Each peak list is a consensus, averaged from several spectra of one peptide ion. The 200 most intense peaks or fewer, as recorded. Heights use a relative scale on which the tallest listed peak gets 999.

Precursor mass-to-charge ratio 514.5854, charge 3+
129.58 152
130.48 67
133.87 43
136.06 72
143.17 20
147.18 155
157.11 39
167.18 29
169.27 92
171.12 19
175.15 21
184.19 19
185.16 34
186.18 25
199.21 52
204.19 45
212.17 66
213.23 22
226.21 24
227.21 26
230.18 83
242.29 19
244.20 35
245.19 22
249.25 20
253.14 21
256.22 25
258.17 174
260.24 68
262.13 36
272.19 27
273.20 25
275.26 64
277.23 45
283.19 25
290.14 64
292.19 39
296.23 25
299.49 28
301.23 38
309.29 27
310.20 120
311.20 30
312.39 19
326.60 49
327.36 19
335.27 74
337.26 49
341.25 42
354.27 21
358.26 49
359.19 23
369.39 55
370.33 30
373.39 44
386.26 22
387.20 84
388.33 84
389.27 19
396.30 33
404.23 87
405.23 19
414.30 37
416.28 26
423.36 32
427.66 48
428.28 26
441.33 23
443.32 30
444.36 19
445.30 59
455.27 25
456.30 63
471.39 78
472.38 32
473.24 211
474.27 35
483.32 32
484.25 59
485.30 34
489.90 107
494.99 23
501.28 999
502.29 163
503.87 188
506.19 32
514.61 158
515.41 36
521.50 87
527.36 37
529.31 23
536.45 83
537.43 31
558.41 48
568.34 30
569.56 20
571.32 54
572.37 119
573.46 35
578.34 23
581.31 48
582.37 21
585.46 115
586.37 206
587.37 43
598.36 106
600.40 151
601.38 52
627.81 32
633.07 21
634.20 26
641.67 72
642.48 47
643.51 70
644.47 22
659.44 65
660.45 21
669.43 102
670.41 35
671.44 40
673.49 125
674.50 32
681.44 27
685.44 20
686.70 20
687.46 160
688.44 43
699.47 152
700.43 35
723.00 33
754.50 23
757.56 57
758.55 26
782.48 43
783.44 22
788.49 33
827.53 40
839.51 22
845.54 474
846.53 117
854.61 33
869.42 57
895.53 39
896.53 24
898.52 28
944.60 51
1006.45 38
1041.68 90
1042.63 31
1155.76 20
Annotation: b2 2+ = 129.58 | Y immonium = 136.06 | y1 = 147.18 | a2 = 230.18 | b2 = 258.17 | y2 = 260.24 | y3 = 373.39 | b3 = 387.20 | a4 or y8 2+ = 473.24 | b4 = 501.28 | b4 13C = 502.29 | b9 2+ = 503.87 | y9 2+ = 521.50 | y4 = 536.45 | y4 13C = 537.43 | b10 2+ = 585.46 | b5 = 598.36 | y5 = 673.49 | y5 13C = 674.50 | y6 = 788.49 | y7 = 845.54 | y7 13C = 846.53 | b8 = 869.42 | y8 = 944.60 | b9 = 1006.45 | y9 = 1041.68 | y9 13C = 1042.63 | y10 = 1155.76
Best candidate: PC(cam)ENPVGDHYLLK [99%]
Modified residues: carbamidomethylation on C2
Molecular formula: C68H104N18O21S
Share of listed intensity explained: 42%
Residues the ladder does not order: P1-C2

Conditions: The sample is from Zea mays. The experiment used HCD for fragmentation. Fragment tolerance: 0.5 m/z.